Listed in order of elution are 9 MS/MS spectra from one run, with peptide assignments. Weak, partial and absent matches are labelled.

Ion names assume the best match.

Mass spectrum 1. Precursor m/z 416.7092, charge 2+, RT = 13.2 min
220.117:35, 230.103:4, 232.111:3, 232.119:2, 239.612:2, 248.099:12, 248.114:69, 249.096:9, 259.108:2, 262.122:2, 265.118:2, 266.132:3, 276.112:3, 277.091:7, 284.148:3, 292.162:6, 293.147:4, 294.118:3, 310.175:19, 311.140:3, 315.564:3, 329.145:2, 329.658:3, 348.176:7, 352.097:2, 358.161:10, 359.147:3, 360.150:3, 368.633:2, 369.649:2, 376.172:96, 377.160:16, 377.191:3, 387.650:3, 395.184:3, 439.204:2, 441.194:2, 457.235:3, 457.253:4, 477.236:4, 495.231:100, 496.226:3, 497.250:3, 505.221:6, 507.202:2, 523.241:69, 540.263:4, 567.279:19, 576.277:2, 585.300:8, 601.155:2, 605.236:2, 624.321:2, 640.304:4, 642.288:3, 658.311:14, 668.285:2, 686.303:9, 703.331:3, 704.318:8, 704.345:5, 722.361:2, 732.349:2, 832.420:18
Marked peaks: no assignments
Peptide matches: no reliable match

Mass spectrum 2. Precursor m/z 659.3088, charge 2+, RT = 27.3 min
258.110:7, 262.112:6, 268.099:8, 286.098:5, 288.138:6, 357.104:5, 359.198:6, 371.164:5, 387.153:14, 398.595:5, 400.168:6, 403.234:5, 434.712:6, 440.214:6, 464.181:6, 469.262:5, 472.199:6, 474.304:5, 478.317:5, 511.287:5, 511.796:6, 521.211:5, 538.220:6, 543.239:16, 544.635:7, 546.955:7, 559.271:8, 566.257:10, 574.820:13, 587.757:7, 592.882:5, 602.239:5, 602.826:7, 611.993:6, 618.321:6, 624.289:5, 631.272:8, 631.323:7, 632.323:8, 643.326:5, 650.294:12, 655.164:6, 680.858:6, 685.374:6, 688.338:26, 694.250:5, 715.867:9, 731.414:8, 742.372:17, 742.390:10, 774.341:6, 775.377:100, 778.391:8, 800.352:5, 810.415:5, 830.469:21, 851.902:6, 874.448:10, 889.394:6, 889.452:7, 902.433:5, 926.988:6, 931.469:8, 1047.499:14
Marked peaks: no assignments
Peptide matches: no confident match

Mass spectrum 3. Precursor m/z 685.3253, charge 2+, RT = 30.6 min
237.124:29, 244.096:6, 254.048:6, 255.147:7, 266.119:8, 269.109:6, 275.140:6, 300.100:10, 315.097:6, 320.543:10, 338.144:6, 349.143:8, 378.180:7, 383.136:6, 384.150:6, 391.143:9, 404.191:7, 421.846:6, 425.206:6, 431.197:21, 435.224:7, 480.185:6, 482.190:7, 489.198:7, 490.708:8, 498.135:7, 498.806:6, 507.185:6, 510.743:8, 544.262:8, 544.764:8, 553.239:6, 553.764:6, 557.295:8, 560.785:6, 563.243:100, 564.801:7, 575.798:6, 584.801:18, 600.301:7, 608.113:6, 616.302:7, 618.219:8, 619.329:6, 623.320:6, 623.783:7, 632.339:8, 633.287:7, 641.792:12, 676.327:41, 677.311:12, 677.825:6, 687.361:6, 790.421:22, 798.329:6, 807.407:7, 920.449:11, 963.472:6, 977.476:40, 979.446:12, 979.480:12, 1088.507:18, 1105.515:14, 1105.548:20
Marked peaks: no assignments
Peptide matches: unidentified

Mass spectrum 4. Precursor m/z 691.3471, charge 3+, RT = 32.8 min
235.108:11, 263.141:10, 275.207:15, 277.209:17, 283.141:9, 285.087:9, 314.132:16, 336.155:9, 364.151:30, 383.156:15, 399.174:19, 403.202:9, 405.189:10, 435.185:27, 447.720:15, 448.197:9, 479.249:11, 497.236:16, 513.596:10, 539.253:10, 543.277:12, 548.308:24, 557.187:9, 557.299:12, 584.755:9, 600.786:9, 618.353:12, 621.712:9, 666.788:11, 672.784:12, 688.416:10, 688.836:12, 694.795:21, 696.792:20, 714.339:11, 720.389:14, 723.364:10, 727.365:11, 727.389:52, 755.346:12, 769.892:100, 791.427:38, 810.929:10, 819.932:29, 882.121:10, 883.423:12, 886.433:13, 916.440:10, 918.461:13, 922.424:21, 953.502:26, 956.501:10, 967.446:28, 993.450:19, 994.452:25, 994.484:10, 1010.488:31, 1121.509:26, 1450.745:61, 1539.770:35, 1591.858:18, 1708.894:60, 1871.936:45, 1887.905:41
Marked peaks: no assignments
Peptide matches: no reliable match
Some peaks fit a peptide that may have been co-isolated: AEYAVSPDTAIYATATGNKK, 3+, precursor 691.02. Ions: y2 275.207, b3 364.151, b4 435.185, y6 618.353, y9 953.502, y14 1450.745

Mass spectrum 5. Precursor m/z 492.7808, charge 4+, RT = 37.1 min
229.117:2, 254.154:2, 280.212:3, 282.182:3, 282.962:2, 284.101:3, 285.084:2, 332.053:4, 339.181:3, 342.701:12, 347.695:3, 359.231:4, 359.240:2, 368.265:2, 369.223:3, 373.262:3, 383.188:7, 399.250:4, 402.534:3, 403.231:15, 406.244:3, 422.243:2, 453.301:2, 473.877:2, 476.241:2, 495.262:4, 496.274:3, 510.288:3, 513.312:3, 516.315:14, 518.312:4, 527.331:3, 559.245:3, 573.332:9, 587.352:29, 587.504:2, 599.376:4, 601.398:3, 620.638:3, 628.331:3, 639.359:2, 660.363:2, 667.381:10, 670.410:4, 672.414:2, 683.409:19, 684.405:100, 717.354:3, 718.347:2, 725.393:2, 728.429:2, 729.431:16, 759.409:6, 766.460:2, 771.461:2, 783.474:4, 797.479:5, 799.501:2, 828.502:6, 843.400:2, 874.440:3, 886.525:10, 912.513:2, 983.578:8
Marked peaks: no assignments
Peptide matches: no reliable match

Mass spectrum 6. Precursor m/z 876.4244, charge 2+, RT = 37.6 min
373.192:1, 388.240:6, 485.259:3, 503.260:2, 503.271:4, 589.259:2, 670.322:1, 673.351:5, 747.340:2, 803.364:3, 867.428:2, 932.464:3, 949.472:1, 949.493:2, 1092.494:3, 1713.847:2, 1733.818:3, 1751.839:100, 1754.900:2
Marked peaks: no assignments
Peptide matches: unknown

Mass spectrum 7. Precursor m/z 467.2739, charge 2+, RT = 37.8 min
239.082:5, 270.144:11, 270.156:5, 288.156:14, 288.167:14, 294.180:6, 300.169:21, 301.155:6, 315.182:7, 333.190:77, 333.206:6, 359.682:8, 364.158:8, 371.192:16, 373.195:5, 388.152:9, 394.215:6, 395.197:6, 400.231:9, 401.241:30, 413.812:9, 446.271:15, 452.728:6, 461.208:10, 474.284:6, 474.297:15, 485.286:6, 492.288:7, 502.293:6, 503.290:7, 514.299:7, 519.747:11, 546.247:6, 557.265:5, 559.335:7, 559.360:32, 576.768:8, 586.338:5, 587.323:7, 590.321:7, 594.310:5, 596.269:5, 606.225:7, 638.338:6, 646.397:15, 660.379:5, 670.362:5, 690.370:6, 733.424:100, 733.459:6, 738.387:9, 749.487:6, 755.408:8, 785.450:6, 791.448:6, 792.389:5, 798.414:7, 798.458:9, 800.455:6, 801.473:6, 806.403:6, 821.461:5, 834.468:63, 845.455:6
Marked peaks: no assignments
Peptide matches: no confident match

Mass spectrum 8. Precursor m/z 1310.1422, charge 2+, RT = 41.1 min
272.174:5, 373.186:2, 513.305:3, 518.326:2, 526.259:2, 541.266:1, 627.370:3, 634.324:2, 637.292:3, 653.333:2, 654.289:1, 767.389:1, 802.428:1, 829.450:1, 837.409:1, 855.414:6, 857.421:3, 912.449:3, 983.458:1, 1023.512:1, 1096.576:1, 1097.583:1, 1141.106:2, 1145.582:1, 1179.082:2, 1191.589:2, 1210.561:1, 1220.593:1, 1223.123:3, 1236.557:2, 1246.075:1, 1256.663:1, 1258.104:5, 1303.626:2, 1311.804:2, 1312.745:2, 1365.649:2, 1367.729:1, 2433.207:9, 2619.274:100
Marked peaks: no assignments
Peptide matches: no peptide assigned

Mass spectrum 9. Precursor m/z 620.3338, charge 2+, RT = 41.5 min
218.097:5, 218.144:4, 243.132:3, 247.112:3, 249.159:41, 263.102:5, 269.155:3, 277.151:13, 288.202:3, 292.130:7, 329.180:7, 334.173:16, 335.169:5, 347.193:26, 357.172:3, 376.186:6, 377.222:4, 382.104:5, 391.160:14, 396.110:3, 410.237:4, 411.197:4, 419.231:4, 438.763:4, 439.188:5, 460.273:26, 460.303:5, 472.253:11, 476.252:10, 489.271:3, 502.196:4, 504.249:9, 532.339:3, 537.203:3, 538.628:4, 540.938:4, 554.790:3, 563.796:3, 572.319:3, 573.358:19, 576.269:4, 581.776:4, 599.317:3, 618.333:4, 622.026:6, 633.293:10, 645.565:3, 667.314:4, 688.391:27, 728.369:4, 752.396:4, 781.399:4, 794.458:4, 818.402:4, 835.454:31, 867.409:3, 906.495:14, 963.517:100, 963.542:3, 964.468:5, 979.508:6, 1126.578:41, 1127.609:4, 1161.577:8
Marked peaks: no assignments
Peptide matches: unidentified

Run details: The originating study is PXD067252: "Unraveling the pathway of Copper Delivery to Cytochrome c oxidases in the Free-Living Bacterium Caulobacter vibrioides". Sample from Caulobacter vibrioides NA1000. Experimental condition: strain: NA1000; material: whole cells. Proteolysis was carried out with trypsin. Data were collected on timsTOF Pro.